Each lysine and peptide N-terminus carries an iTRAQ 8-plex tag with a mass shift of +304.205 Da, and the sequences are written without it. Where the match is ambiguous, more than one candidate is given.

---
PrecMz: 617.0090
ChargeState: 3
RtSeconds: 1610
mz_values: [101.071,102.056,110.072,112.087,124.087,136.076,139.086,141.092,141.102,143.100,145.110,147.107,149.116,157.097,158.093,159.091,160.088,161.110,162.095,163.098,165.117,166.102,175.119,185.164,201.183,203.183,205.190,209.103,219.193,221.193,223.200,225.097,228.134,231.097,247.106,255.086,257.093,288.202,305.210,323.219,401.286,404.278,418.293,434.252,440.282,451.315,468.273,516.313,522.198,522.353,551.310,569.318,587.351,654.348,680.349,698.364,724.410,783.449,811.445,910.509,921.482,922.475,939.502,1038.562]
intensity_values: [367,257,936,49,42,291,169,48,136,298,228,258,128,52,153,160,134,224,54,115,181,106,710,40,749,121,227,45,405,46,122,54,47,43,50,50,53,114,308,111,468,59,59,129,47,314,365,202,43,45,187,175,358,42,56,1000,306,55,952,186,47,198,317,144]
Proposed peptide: YTELVQSHADLLR - 0.99
Elemental formula: C75[13C]7H133N22[15N]O25; Intensity explained: 63%; Bond coverage: 12 of 12; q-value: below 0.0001; Neutral mass: 1848.005 Da
Fragment ions: 101.07 is imm. Q, 102.06 is imm. E, 110.07 is imm. H, 112.09 is imm. R-NH3, 136.08 is imm. Y, 158.09 is y(1)-NH3, 175.12 is y(1), 209.10 is internal HA, 225.10 is internal SH, 228.13 is internal VQ, 231.10 is internal TE, 288.20 is y(2), 305.21 is whole tag, 401.29 is y(3), 440.28 is a(1), 468.27 is b(1), 516.31 is y(4), 551.31 is b(2)-H2O, 569.32 is b(2), 587.35 is y(5), 680.35 is b(3)-H2O, 698.36 is b(3), 724.41 is y(6), 783.45 is a(4), 811.45 is b(4), 910.51 is b(5), 921.48 is y(8)-H2O, 922.48 is y(8)-NH3, 939.50 is y(8), 1038.56 is b(6)

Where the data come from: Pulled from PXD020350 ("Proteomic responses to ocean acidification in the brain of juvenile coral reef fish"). The sample was taken from Acanthochromis polyacanthus. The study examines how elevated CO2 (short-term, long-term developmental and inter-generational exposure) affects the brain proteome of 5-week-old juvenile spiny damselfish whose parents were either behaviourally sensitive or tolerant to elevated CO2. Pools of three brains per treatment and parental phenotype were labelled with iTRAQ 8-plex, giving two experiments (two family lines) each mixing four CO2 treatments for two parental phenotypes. Conditions of this sample: material: whole brain; time: juvenile, 5 weeks old; extract: protein, tryptic peptides, SCX fractionated; mixed channels: control and elevated CO2 (short-term, long-term, inter-generational) for sensitive and tolerant parental phenotypes. Cleaved with trypsin. Data were collected on Q Exactive HF.